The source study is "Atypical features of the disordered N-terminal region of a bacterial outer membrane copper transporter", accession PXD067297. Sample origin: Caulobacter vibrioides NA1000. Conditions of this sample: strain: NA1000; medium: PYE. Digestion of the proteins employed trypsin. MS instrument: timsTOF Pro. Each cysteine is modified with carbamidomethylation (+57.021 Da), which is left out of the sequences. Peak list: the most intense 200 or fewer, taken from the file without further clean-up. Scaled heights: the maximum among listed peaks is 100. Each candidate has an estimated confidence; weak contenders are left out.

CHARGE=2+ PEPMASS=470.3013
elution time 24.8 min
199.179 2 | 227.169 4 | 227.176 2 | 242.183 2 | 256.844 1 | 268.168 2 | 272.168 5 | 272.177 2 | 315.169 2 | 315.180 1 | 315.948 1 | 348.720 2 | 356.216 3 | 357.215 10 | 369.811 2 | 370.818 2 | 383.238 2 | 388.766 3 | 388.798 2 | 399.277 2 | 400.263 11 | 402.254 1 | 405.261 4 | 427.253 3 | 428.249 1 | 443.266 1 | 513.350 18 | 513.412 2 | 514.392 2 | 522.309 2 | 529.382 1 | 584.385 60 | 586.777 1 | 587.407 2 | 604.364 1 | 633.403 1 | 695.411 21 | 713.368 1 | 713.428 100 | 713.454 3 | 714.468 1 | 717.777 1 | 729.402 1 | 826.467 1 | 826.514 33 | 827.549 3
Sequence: LLQ(deam)ALKPR (0.99)
Order not shown by the fragments: P7-R8
Annotation: 199.179 [a2] | 227.176 [b2] | 272.168 [y2] | 356.216 [b3] | 357.215 [y6++] | 383.238 [y3-NH3] | 400.263 [y3] | 427.253 [b4] | 513.350 [y4] | 584.385 [y5] | 713.428 [y6] | 826.514 [y7]